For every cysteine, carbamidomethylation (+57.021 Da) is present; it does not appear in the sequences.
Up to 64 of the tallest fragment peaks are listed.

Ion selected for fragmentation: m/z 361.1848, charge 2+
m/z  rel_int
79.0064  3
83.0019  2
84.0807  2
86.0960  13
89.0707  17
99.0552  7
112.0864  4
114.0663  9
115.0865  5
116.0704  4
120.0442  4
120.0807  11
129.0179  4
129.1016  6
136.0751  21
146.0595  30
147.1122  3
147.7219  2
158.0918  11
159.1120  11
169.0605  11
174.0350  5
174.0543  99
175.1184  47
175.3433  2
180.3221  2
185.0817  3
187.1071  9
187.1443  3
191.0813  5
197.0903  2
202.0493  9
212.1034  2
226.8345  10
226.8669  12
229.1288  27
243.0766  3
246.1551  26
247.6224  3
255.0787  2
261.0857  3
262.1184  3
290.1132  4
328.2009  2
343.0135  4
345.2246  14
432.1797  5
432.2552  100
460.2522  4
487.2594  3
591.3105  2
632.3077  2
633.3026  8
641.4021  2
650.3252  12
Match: MSASVAR, toss-up, 50% or M[Oxidation]AASVAR, long shot, 5%
More than one peptide fits the precursor and some of the fragments.
Neutral mass: 720.355 Da
Fragment annotation for the leading candidate: 112.0864 (R-NH3 immonium); 158.0918 (y1-NH3); 175.1184 (y1); 191.0813 (a2); 229.1288 (y2-NH3); 246.1551 (y2); 262.1184 (a3); 290.1132 (b3); 328.2009 (y3-NH3); 345.2246 (y3); 432.2552 (y4)

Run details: The biological source of the sample is Equus caballus. Recorded for this sample: health: non-pregnant; time: day 14 post-ovulation. Enzymatic digestion was performed using trypsin. The peptide ions were fragmented by HCD.